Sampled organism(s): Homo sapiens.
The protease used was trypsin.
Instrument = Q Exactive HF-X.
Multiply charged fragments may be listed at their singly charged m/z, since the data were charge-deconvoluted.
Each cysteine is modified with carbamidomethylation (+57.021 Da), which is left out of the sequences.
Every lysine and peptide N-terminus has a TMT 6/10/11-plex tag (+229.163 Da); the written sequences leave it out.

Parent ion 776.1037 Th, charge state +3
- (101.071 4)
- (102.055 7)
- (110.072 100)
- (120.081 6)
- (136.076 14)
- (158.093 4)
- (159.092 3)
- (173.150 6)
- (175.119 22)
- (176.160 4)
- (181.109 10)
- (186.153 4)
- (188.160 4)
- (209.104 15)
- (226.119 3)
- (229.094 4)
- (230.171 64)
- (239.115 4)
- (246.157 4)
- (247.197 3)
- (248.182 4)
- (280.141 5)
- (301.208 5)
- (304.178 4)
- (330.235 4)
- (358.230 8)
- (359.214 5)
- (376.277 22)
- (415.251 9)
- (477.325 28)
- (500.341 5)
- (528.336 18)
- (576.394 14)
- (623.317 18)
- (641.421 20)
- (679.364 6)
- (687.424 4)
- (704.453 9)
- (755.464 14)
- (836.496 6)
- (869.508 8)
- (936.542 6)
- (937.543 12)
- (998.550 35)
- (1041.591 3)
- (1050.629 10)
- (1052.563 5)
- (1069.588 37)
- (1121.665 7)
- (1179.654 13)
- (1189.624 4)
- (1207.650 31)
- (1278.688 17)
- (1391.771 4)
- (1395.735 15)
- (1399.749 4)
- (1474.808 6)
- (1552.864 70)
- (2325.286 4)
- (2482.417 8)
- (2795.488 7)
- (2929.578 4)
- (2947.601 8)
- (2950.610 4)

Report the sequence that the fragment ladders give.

In neutral form, the 3+ precursor at m/z 776.1037 has a mass of 2325.289 Da.

The y series goes from the C-terminus, and its starting value is water plus a proton (19.018):
y1 376.277: +357.259 = K(+229.16)
y2 477.325: +101.048 = T
y3 576.394: +99.069 = V
y4 704.453: +128.059 = Q
y6 936.542: +232.089 = perhaps M + T (order unknown)
Mass difference, last y ion to MH+: 1389.75 = a gap, not read here

Reading from the N-terminal end, the b series starts at a proton (1.007):
b1 301.208: +300.201 = A with the terminal +229.16
b2 415.251: +114.043 = N
b3 528.336: +113.085 = L/I
b4 641.421: +113.085 = L/I
b5 755.464: +114.043 = N
b6 869.508: +114.044 = N
b7 998.550: +129.042 = E
b8 1069.588: +71.038 = A

The complement of y 936.542 lies 321.17 from b 1069.588: a gap, not read here

Partial sequence: ANLLNNEA<gap 321.17><gap 232.089>QVTK. Each L may be isoleucine.

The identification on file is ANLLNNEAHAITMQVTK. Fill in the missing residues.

Gap 321.17 -> HAI (321.180)
Gap 232.089 -> TM (232.088)
The peptide's calculated mass is 2325.288 Da.

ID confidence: very high
Assignments: 101.07 imm(Q), 102.06 imm(E), 110.07 imm(H), 181.11 int(AH-CO), 209.10 int(AH), 229.09 int(NN), 230.17 tag ion, 280.14 int(AHA), 301.21 b1, 376.28 y1, 415.25 b2, 477.33 y2, 500.34 a3, 528.34 b3, 576.39 y3, 641.42 b4, 687.42 y4-NH3, 704.45 y4, 755.46 b5, 869.51 b6, 936.54 y6, 998.55 b7, 1041.59 a8, 1052.56 b8-NH3, 1069.59 b8, 1189.62 b9-NH3